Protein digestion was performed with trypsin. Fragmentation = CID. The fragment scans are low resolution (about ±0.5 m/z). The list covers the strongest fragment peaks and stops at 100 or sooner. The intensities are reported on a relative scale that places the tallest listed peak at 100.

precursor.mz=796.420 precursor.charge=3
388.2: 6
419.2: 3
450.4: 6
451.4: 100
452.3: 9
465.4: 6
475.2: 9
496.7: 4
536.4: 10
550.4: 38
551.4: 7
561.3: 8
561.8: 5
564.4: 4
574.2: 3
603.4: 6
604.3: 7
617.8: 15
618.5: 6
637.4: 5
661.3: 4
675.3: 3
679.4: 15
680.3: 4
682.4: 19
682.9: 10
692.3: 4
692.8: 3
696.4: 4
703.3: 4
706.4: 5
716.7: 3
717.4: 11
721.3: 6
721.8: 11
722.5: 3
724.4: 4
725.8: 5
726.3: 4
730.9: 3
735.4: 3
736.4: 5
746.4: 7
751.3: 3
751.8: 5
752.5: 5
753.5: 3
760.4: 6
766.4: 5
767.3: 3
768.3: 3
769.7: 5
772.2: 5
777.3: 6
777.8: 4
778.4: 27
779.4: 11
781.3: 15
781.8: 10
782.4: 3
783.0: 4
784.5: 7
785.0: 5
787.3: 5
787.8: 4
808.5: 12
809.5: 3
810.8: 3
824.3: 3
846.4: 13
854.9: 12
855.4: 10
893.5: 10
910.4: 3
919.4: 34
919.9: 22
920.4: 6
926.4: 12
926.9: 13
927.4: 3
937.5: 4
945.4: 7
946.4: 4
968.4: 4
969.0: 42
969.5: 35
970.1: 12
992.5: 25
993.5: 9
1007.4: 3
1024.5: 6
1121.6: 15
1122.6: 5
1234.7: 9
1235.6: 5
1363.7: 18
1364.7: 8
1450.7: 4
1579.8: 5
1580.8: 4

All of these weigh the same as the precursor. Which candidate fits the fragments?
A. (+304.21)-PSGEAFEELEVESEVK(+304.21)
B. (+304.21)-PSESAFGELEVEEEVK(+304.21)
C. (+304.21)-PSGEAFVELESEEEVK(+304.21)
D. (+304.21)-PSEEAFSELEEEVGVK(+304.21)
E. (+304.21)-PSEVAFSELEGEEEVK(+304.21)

Choice C, (+304.21)-PSGEAFVELESEEEVK(+304.21). Ion types: b and y; matched: 10 for A, 9 for B, 15 for C, 7 for D and 12 for E.

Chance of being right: 0.99
Assigned peaks: 451.4 [y1] | 969.0 [b15++] | 550.4 [y2] | 919.4 [b14++] | 992.5 [b7] | 682.4 [b10++] | 1363.7 [b10] | 1121.6 [b8] | 617.8 [b9++] | 679.4 [y3] | 781.3 [b12-H2O++] | 846.4 [b13-H2O++ or b13-NH3++] | 854.9 [b13++] | 808.5 [y4] | 717.4 [b11-H2O++ or b11-NH3++] | 893.5 [b6] | 452.3 [y1 M+1] | 1234.7 [b9] | 1364.7 [b10 M+1] | 561.3 [b8++] | 551.4 [y2 M+1] | 746.4 [b5] | 1024.5 [y6] | 1579.8 [b12] | 1122.6 [b8 M+1] | 1235.6 [b9 M+1] | 937.5 [y5] | 680.3 [y3 M+1] | 1580.8 [b12 M+1] | 1450.7 [b11] | 675.3 [b4] | 809.5 [y4 M+1]